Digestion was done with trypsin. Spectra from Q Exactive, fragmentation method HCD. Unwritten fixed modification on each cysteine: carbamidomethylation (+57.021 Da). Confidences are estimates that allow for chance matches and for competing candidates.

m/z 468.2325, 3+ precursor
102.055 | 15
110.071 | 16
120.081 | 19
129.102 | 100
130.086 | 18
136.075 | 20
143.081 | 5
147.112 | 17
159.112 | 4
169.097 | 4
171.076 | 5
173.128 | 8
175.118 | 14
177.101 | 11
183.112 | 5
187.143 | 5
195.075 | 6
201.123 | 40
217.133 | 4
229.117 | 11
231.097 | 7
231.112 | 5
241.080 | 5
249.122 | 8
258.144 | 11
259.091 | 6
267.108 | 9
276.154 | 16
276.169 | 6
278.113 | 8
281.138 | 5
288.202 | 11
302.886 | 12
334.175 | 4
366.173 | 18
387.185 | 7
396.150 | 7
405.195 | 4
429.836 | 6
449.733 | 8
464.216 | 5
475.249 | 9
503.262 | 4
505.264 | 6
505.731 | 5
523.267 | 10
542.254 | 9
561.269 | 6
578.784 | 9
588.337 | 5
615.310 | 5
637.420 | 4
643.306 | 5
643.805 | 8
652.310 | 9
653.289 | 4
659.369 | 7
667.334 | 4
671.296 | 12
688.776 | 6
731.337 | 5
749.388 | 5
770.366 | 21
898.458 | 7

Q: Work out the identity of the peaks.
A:
m/z 102.055: imm E
m/z 110.071: imm H
m/z 120.081: imm F
m/z 129.102: y1-H2O
m/z 130.086: y1-NH3
m/z 147.112: y1
m/z 201.123: a2
m/z 229.117: b2
m/z 231.097: int(EE-CO)
m/z 241.080: int(EE-H2O)
m/z 258.144: y2-H2O
m/z 259.091: int(EE)
m/z 267.108: int(EH)
m/z 276.154: y2
m/z 276.169: int(FK)
m/z 366.173: int(VEH)
m/z 387.185: y3-H2O
m/z 396.150: int(EHE)
m/z 405.195: y3
m/z 449.733: y7++
m/z 523.267: y8++
m/z 542.254: y4
m/z 578.784: y9-H2O++
m/z 615.310: b5-H2O
m/z 643.306: y10-H2O++
m/z 643.805: y10-H2O++ isotope
m/z 652.310: y10++
m/z 653.289: y5-H2O
m/z 671.296: y5
m/z 770.366: y6
m/z 898.458: y7

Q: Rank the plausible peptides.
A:
- VEEFKVEHEEK (99%)

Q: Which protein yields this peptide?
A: Isoform 3 of Titin (Ttn, A2ASS6-3), residues 3876 to 3886.

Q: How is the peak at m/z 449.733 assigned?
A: The ion at m/z 449.733 is y7++, corresponding to the last 7 residues (KVEHEEK), charge 2+.